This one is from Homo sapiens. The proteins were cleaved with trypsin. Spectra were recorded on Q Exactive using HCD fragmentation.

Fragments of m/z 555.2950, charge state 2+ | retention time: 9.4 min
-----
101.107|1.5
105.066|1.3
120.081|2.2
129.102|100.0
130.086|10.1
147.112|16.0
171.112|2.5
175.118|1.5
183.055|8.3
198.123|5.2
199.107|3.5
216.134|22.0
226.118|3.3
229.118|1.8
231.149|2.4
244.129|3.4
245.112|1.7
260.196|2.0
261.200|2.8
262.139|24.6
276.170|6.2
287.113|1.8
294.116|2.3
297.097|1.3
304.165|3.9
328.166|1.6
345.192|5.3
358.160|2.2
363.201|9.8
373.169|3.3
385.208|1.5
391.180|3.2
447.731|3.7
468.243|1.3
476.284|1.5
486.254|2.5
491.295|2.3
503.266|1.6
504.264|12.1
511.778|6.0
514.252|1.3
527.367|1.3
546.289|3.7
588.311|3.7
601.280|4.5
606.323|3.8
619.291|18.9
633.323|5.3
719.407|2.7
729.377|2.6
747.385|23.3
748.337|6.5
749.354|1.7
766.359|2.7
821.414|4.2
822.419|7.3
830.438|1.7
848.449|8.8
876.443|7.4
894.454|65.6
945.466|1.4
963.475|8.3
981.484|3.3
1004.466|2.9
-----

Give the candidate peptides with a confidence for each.
SKFKDLEDK, 99%

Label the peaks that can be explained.
m/z 129.102: y1-H2O+
m/z 894.454: y7+
m/z 262.139: y2+
m/z 747.385: y6+
m/z 216.134: b2+
m/z 619.291: y5+
m/z 147.112: y1+
m/z 504.264: y4+
m/z 130.086: y1-NH3+
m/z 363.201: b3+
m/z 848.449: b7+
m/z 963.475: b8+
m/z 876.443: y7-H2O+
m/z 276.170: KF internal
m/z 511.778: y8++
m/z 345.192: b3-H2O+
m/z 198.123: b2-H2O+
m/z 601.280: y5-H2O+
m/z 606.323: b5+
m/z 447.731: y7++
m/z 588.311: b5-H2O+
m/z 546.289: parent-H2O++
m/z 199.107: b2-NH3+
m/z 244.129: y2-H2O+
m/z 373.169: y3-H2O+
m/z 391.180: y3+
m/z 719.407: b6+
m/z 729.377: y6-H2O+
m/z 486.254: y4-H2O+
m/z 491.295: b4+
m/z 358.160: DLE internal
m/z 120.081: imm(F)
m/z 229.118: DL internal
m/z 245.112: y2-NH3+
m/z 830.438: b7-H2O+
m/z 503.266: y8-NH3++
m/z 101.107: imm(K)
m/z 945.466: b8-H2O+